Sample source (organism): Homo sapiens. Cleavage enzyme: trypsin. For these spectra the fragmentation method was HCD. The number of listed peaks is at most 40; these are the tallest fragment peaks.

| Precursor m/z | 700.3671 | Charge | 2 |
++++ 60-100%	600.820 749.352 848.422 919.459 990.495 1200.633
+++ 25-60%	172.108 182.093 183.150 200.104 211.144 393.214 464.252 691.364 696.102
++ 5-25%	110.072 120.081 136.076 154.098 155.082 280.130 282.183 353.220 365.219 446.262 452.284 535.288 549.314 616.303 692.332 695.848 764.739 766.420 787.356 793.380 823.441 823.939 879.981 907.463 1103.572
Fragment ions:
- 172.108: a2
- 182.093: b2-H2O
- 183.150: PL-CO internal
- 200.104: b2
- 211.144: PL internal
- 280.130: b3-NH3
- 282.183: APL internal
- 353.220: APLA internal
- 393.214: b4-NH3
- 446.262: y4
- 452.284: PLAAV internal
- 464.252: b5-NH3
- 535.288: b6-NH3
- 600.820: y12++
- 691.364: precursor-H2O++
- 692.332: y6
- 749.352: y7
- 848.422: y8
- 919.459: y9
- 990.495: y10
- 1103.572: y11
- 1200.633: y12
Candidate: QAPLAAVGMDGLEK - secure
Elemental formula: C60H102N16O20S
Monoisotopic mass: 1398.7177 Da
Mass error: +1.4 ppm
Neutral mass: 1398.720 Da
Residues whose order the peaks leave open: Q1-A2, M9-D10, G11-K14